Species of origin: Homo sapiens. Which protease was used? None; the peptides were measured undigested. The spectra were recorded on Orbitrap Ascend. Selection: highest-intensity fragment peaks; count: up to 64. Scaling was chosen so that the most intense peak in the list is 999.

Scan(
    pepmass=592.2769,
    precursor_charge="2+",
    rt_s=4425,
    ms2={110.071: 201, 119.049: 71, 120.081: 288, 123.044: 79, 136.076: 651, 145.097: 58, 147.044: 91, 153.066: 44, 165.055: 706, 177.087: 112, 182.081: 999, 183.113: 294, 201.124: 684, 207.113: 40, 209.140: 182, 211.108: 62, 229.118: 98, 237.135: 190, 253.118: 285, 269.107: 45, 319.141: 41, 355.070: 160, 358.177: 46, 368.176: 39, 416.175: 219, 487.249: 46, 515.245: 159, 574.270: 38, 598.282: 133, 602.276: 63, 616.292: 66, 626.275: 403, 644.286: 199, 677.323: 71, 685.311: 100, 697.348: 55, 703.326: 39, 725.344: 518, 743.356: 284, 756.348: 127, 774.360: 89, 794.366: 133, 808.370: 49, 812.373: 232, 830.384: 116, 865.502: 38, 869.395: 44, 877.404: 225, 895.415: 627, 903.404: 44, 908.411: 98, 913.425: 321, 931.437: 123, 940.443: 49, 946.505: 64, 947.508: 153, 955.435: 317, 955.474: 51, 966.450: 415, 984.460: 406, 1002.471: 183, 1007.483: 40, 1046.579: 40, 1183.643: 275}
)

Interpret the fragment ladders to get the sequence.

The precursor m/z of 592.2769 at charge 2+ translates to a neutral mass of 1182.539 Da.

y series from the C-terminal end, starting value H2O + H+ (19.018):
y1 182.081: +163.063 = Y
y2 253.118: +71.037 = A
y? 677.323: +424.205 = residues not identified by this step
y? 808.370: +131.047 = M
y? 955.435: +147.065 = F
Last y ion to whole peptide (MH+): 228.11 = tentatively D + L/I, or E + V, or M + P, order unknown

b ladder from the N-terminus, baseline proton = 1.007:
b2 229.118: +228.111 = tentatively D + L/I, or E + V, or M + P, order unknown
b? 644.286: +415.168 = residues not identified by this step
b? 743.356: +99.070 = V
b? 830.384: +87.028 = S
b? 931.437: +101.053 = T
b? 1002.471: +71.034 = A
Spacing between the final b ion and MH+ minus water: 163.06 = Y

Across the two ladders, b 644.286 to the complement of y 677.323: 137.06 = H

From these steps alone: [228.111]FMHVSTAY.

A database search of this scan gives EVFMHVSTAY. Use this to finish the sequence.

- EV: calculated 228.111, observed 228.111
Its calculated mass is 1182.538 Da, and the precursor gives 1182.539.

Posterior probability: 0.99
Peak annotations:
- 110.07: imm(H)
- 120.08: imm(F)
- 136.08: imm(Y)
- 182.08: y1
- 201.12: a2
- 209.14: internal HV-28
- 211.11: b2-18
- 229.12: b2
- 237.14: internal HV
- 253.12: y2
- 269.11: internal MH
- 358.18: b3-18
- 368.18: internal MHV
- 416.18: internal FMH
- 515.25: internal VFMH
- 616.29: a5
- 626.28: b5-18
- 644.29: b5
- 677.32: y6
- 725.34: b6-18
- 743.36: b6
- 808.37: y7
- 812.37: b7-18
- 830.38: b7
- 913.43: b8-18
- 931.44: b8
- 955.44: y8
- 984.46: b9-18
- 1002.47: b9